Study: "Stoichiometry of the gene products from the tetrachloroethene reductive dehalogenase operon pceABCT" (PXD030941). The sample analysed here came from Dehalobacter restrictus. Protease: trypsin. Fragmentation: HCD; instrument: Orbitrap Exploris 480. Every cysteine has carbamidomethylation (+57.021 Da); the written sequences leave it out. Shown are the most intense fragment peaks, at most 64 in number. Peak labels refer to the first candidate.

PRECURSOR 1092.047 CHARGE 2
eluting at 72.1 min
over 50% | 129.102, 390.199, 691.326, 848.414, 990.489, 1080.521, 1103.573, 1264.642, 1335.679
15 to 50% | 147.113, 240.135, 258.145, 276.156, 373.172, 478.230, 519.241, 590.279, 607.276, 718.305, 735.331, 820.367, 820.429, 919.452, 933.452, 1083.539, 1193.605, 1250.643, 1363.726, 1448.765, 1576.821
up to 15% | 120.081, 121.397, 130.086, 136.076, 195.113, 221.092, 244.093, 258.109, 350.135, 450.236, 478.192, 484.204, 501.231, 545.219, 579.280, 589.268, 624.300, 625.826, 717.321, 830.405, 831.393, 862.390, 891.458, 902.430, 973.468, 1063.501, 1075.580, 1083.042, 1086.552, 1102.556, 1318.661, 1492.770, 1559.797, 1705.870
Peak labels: 147.113 = y1 +K; 276.156 = y2 +E; 390.199 = y3 +N; 519.241 = y4 +E; 590.279 = y5 +A; 691.326 = y6 +T; 820.367 = y7 +E; 933.452 = y8 +L; 1080.521 = y9 +F; 1193.605 = y10 +I; 1264.642 = y11 +A; 1335.679 = y12 +A; 1448.765 = y13 +I; 1576.821 = y14 +Q; 1705.870 = y15 +E; 258.145 = b2 +KE; 478.230 = b4 +GY; 607.276 = b5 +E; 735.331 = b6 +Q; 848.414 = b7 +I; 919.452 = b8 +A; 990.489 = b9 +A; 1103.573 = b10 +I; 1250.643 = b11 +F; 625.826 = b11^2; 1363.726 = b12 +L; 1492.770 = b13 +E; 129.102 = y1-H2O; 130.086 = y1-NH3; 373.172 = y3-NH3; 501.231 = y4-H2O; 1063.501 = y9-NH3; 1318.661 = y12-NH3; 1559.797 = y14-NH3; 240.135 = b2-H2O; 717.321 = b6-H2O; 718.305 = b6-NH3; 830.405 = b7-H2O; 831.393 = b7-NH3; 902.430 = b8-NH3; 973.468 = b9-NH3; 1086.552 = b10-NH3; 450.236 = a4; 579.280 = a5; 891.458 = a8; 1075.580 = a10; 1083.042 = precursor-H2O^2; 1083.539 = precursor-NH3^2; 221.092 = int(GY); 244.093 = int(EN); 258.109 = int(EQ); 350.135 = int(EGY); 478.192 = int(GYEQ); 120.081 = imm. F; 136.076 = imm. Y
Sequence: KEGYEQIAAIFLETAENEK, 0.99
Elemental formula: C97H151N23O34
Bond coverage: 16 of 18
From protein: Rubrerythrin family protein (GQ588_04790, A0A857DHP0)
Protein positions: 36-54
Observed mass: 2182.079 Da